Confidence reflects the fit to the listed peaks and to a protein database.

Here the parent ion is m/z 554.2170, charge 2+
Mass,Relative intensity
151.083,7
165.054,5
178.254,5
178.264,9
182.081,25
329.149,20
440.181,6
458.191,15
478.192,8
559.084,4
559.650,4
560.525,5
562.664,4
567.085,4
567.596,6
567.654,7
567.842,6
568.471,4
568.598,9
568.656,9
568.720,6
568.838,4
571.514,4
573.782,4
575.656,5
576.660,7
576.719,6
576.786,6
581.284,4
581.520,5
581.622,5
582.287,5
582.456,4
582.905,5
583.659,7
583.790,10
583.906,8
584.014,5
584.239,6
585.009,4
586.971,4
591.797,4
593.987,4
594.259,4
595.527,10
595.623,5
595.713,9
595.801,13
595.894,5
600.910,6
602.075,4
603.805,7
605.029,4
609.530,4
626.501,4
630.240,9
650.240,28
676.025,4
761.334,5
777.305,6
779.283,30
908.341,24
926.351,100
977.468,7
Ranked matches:
  NTDFGDEFY, 99%
Formula: C50H62N10O19
Theoretical neutral mass: 1106.4193 Da
Protein match: Nuclear factor erythroid 2-related factor 2 (NFE2L2, Q16236)
Observed mass: 1106.419 Da
Order not fixed by the main ion series: N1-D3, G5-D6
Peak assignments: y1 (182.081), y2 (329.149), y3-H2O (440.181), y3 (458.191), b4 (478.192), y5 (630.240), b6 (650.240), y6 (777.305), b7 (779.283), b8-H2O (908.341), b8 (926.351)

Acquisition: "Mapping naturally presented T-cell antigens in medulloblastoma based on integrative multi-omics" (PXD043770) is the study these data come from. Sample from Homo sapiens. Experimental condition: material: brain tumor tissue; clinical group: medulloblastoma; extract: HLA class I immunoprecipitation (W6/32). Keep in mind that nobody digested this sample with a protease before measuring it. Run on Orbitrap Fusion Lumos, fragmented with CID.